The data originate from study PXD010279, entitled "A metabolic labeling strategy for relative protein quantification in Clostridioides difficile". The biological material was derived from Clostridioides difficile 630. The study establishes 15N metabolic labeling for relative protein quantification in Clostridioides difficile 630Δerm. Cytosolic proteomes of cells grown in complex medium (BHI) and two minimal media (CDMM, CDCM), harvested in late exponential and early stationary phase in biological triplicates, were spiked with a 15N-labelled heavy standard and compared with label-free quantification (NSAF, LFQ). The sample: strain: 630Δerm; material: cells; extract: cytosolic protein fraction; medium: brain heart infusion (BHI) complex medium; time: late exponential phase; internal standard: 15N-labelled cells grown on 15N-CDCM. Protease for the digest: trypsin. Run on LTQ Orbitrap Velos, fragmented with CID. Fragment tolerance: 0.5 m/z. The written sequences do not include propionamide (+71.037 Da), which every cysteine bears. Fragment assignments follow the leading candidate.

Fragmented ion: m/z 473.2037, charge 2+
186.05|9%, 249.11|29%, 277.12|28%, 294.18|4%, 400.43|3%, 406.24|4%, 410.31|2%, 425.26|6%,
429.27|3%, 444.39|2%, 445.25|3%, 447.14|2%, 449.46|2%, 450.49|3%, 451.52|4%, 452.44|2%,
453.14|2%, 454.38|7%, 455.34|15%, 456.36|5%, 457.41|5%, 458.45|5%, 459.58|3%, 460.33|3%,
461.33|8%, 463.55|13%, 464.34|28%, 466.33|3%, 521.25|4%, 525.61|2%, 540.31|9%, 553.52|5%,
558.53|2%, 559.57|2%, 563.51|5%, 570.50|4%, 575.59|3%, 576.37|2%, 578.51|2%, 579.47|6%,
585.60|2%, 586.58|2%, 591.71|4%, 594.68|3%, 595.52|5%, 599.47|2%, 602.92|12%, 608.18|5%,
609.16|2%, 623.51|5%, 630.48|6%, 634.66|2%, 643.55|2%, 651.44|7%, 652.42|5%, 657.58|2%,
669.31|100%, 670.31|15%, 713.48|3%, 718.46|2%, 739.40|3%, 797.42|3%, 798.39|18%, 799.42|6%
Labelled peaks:
y2+ +FK	294.18
y3+ +M	425.26
y4+ +D	540.31
y5+ +E	669.31
y6+ +E	798.39
b2+ +FE	277.12
b3+ +E	406.24
b4+ +D	521.25
a2+	249.11
precursor-H2O++	464.34
y5+ M+1	670.31
Putative peptide: FEEDMFK [very strong]
Modifications: none
Precursor error: -2.2 ppm
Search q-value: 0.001
Neutral mass: 944.393 Da
Residues the ladder does not order: F6-K7